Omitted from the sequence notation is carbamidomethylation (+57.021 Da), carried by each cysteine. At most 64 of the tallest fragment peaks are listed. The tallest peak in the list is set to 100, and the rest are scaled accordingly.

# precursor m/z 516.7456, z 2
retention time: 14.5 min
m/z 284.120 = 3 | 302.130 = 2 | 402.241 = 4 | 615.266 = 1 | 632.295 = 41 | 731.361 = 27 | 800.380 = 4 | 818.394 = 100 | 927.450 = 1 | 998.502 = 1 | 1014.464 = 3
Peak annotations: b3-H2O (284.120), b3 (302.130), y3 (402.241), y5-NH3 (615.266), y5 (632.295), y6 (731.361), y7-H2O (800.380), y7 (818.394)
Putative peptide: DVSVDDVQR
Probability: 99%
Mass error: -11.3 ppm
Intensity explained: 97%
Cleavages seen: 4 of 8
Source protein: RuvB-like helicase (PDIGIT_LOCUS6765, A0A9W4UEV0)
Species: Periconia digitata
Neutral mass: 1031.477 Da
Residues whose order the peaks leave open: D1-V2, V7-R9

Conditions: Sample organism: Periconia digitata. Experimental condition: strain: Y3 (CNCM I-4278); material: mycelium. Enzyme: trypsin. Mass spectrometer used: timsTOF Pro.